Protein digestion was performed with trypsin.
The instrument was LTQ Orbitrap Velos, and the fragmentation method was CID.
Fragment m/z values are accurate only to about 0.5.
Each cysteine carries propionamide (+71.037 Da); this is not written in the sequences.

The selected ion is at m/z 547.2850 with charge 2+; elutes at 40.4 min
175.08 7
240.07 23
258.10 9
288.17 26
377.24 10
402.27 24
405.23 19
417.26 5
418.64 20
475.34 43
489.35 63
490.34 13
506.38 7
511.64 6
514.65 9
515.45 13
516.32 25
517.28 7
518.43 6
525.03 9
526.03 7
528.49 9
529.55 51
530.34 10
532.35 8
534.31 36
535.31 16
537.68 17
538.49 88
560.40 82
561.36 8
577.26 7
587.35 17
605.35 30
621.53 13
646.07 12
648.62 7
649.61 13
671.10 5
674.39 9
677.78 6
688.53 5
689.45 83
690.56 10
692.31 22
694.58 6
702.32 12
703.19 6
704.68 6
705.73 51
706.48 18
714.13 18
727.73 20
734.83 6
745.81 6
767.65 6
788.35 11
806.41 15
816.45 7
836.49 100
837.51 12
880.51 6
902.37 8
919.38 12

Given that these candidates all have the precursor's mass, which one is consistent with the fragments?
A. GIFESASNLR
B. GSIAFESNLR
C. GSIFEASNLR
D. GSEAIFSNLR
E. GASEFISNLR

The answer is C, GSIFEASNLR. Series b and y, matched ions: 11 for A, 13 for B, 17 for C, 10 for D and 9 for E.

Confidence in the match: 99%
Ions assigned: 175.08: y1, 258.10: b3, 288.17: y2, 377.24: a4, 402.27: y3, 405.23: b4, 475.34: y8²⁺, 489.35: y4, 490.34: y4 isotope, 506.38: a5, 516.32: b5-H2O, 534.31: b5, 535.31: b5 isotope, 538.49: prec-H2O²⁺, 560.40: y5, 561.36: y5 isotope, 577.26: a6, 587.35: b6-H2O, 605.35: b6, 674.39: b7-H2O, 689.45: y6, 690.56: y6 isotope, 692.31: b7, 788.35: b8-H2O, 806.41: b8, 836.49: y7, 837.51: y7 isotope, 919.38: b9